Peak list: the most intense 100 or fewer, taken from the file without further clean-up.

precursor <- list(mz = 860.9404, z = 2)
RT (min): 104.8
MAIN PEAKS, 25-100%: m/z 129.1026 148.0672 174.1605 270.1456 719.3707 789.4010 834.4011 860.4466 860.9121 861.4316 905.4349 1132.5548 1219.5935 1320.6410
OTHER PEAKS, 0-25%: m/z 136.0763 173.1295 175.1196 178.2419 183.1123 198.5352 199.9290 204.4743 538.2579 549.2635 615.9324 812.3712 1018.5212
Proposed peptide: LSSITSNLAN[Deamidated]GITGSER - almost certain
Molecular formula: C70H121N21O29
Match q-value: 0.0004
Protein match: Piwi domain-containing protein (ppw-2, Q9N585)
Residues: 334-350
Neutral mass: 1719.866 Da
Matched peaks: a2 (173.1295), y1 (175.1196), b2-H2O (183.1123), b3-H2O (270.1456), y5 (549.2635), y7 (719.3707), y8 (834.4011), y9 (905.4349), y10 (1018.5212), y11 (1132.5548), y12 (1219.5935), y13 (1320.6410)

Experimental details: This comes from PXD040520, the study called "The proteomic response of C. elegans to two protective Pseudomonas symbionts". The sample originates from Caenorhabditis elegans. Recorded for this sample: material: whole body; genotype: wild type; treatment: Escherichia coli OP50 (control); time: 12 h post L4 (young adult); medium: peptone-free medium plates. Cleavage enzyme: trypsin. Mass spectrometer: Orbitrap Fusion Lumos. Fragmentation method: HCD.